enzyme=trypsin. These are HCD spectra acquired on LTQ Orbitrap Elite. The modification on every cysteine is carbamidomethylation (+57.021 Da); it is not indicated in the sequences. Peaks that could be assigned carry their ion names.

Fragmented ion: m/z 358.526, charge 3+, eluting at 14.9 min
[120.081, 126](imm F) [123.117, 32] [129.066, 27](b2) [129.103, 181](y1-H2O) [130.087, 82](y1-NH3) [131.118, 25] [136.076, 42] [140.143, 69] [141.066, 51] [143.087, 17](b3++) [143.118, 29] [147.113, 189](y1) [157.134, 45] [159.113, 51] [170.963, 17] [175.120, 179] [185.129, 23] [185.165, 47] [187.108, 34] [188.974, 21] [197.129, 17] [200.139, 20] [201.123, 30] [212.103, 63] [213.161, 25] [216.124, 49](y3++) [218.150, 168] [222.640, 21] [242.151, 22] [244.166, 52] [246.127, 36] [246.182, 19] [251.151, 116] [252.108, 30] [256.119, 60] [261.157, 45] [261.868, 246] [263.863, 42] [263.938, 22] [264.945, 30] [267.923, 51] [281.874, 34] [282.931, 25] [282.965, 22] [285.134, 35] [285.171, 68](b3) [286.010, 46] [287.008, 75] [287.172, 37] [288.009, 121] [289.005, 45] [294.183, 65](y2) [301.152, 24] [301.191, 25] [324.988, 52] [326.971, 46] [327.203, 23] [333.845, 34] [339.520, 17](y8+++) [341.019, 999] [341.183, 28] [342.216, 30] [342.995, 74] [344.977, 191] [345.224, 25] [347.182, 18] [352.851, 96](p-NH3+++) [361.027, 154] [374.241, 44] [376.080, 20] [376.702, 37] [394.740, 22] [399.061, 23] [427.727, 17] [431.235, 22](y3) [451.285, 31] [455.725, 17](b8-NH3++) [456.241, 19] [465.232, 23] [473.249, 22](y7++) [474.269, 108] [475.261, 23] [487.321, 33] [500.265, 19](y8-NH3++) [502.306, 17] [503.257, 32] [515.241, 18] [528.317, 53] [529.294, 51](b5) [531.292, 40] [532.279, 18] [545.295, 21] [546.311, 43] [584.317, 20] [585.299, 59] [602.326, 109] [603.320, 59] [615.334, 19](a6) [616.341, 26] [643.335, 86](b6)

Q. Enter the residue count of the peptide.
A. The peptide is 9 residues long.

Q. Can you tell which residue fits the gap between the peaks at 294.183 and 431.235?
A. The difference is 137.052, which corresponds to histidine (H), residue mass 137.059.

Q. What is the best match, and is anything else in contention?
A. GARPFNHFK (confidence 95%)